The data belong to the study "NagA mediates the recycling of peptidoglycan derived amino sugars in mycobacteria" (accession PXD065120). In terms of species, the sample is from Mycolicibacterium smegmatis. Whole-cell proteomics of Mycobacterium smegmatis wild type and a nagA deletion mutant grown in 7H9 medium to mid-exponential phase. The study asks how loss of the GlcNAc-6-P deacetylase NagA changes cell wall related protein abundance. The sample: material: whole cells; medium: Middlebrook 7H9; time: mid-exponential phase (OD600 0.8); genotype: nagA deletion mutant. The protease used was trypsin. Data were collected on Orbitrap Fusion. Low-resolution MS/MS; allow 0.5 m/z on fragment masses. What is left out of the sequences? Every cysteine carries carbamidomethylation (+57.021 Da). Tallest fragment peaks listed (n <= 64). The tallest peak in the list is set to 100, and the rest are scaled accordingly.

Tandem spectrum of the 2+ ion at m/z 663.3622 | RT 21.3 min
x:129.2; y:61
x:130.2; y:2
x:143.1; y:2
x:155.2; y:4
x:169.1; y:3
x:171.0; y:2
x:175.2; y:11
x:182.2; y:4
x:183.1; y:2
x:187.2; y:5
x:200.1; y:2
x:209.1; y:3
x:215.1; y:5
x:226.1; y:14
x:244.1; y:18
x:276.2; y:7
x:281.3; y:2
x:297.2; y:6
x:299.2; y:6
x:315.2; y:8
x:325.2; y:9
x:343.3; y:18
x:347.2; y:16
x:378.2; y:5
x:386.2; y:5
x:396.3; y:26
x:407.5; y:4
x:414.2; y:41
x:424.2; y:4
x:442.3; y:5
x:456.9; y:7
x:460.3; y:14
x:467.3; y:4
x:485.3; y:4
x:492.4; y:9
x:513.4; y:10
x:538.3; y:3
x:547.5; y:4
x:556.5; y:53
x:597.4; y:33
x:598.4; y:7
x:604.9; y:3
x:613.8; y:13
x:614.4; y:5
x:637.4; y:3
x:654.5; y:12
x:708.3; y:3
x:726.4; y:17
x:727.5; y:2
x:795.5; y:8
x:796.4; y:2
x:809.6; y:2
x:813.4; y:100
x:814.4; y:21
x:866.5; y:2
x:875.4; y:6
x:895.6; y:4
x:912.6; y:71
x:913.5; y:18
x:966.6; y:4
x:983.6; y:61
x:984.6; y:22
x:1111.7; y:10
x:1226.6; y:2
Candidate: VDKAVSEHLATR (confidence 0.99)
Mods: none | Theoretical neutral mass: 1324.7099 Da | Error: -0.0 ppm | Bonds covered: 11 of 11 | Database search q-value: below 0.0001 | Protein: 3-isopropylmalate dehydrogenase (leuB, I7G821) | Location: 311-322 | Neutral mass: 1324.710 Da
Peak identities:
175.2	y1
187.2	a2
215.1	b2
276.2	y2
315.2	a3
325.2	b3-H2O
343.3	b3
347.2	y3
386.2	a4
396.3	b4-H2O
407.5	y7^2+
414.2	b4
442.3	y4-H2O
456.9	y8^2+
460.3	y4
485.3	a5
492.4	y9^2+
513.4	b5
556.5	y10^2+
597.4	y5
598.4	y5 iso1
613.8	y11^2+
654.5	precursor-H2O^2+
726.4	y6
727.5	y6 iso1
795.5	y7-H2O
813.4	y7
814.4	y7 iso1
866.5	b8
912.6	y8
913.5	y8 iso1
966.6	y9-NH3
983.6	y9
984.6	y9 iso1
1111.7	y10
1226.6	y11